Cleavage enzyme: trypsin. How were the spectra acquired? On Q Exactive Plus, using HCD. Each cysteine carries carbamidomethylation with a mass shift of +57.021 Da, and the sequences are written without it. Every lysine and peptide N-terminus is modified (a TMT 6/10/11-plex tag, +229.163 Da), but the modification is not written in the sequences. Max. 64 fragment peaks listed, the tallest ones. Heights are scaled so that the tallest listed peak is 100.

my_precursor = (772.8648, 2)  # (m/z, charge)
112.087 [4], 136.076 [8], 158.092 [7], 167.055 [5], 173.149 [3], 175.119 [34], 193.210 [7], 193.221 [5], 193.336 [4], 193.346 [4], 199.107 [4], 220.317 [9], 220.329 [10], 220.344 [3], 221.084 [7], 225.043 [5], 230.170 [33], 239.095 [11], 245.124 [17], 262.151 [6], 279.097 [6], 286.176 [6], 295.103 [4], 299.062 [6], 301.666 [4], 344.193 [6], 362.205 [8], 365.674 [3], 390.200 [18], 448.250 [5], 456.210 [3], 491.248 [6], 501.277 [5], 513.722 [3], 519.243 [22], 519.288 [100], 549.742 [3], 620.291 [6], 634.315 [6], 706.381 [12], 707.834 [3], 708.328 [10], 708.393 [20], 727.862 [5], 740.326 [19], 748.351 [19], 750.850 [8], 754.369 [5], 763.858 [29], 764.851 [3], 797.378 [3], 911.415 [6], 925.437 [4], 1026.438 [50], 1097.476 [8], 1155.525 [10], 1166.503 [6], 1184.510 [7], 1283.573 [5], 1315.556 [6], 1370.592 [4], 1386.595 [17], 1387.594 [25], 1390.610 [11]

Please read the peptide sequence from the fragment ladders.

In neutral form, the 2+ precursor at m/z 772.8648 has a mass of 1543.715 Da.

y series, read from the C-terminus, beginning at water plus a proton (19.018):
y1 175.119: +156.101 = R
y2 262.151: +87.032 = S
y? 448.250: +186.099 = a gap consistent with W, or S + V
y? 519.288: +71.038 = A
y? 634.315: +115.027 = D
y? 797.378: +163.063 = Y
y? 925.437: +128.059 = Q
y? 1155.525: +230.088 = a gap consistent with E + T
The whole peptide (MH+) lies 389.20 above the last y ion, matching C(+57.02) with the terminal +229.16

With a proton (1.007) as the starting point, the b ladder from the N-terminus reads:
b1 390.200: +389.193 = C(+57.02) with the terminal +229.16
b2 519.243: +129.043 = E
b3 620.291: +101.048 = T
b4 748.351: +128.060 = Q
b5 911.415: +163.064 = Y
b6 1026.438: +115.023 = D
b7 1097.476: +71.038 = A
b8 1184.510: +87.034 = S
b9 1283.573: +99.063 = V
Difference between MH+ less water and the last b ion: 243.14 = a gap consistent with R + S

Match: CETQYDASVSR, calculated mass 1543.714 Da.

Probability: 99%
What each peak is:
- 112.09: immonium R-NH3
- 136.08: immonium Y
- 158.09: y1-NH3+
- 175.12: y1+
- 230.17: cleaved tag
- 245.12: y2-NH3+
- 262.15: y2+
- 279.10: internal YD
- 344.19: y3-NH3+
- 362.21: a1+
- 390.20: b1+
- 448.25: y4+
- 491.25: a2+
- 501.28: y5-H2O+
- 519.24: b2+
- 519.29: y5+
- 620.29: b3+
- 634.32: y6+
- 748.35: b4+
- 763.86: precursor-H2O++
- 797.38: y7+
- 911.42: b5+
- 925.44: y8+
- 1026.44: b6+
- 1097.48: b7+
- 1155.53: y10+
- 1166.50: b8-H2O+
- 1184.51: b8+
- 1283.57: b9+